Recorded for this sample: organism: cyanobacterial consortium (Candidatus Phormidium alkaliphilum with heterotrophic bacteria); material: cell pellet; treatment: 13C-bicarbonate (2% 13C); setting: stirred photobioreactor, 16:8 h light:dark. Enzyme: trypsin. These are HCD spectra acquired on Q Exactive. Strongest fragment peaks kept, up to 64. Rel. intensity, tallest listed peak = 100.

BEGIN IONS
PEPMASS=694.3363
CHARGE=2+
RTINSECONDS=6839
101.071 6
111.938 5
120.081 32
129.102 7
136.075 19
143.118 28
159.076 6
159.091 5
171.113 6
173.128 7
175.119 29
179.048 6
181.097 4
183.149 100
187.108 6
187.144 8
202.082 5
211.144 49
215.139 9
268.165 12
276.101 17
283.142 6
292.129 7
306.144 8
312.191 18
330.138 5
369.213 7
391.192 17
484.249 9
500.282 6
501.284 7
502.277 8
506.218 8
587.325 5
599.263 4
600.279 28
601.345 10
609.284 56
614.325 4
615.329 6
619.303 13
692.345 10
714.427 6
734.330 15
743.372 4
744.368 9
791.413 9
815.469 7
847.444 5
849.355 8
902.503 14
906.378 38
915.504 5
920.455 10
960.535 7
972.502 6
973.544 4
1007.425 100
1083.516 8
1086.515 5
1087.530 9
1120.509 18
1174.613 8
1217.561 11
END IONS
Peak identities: a2 = 143.12; TG internal = 159.08; b2 = 171.11; y1 = 175.12; IP-CO internal = 183.15; LT-CO internal = 187.14; IP internal = 211.14; LT internal = 215.14; b3 = 268.17; PLT internal = 312.19; PLTG internal = 369.21; y3 = 391.19; y4 = 506.22; PLTGDD internal = 599.26; y11-H2O++ = 600.28; y11++ = 609.28; y5 = 619.30; y6 = 734.33; y7 = 849.36; y8 = 906.38; y9 = 1007.43; y10 = 1120.51; y11 = 1217.56
Best hit: GIPLTGDDIDTDR
Conf.: 0.99
Mods: none; Calculated monoisotopic mass: 1386.6627 Da; Share of listed intensity explained: 64%; Backbone bonds with an ion: 10 of 12; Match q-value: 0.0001; Precursor neutral mass: 1386.658 Da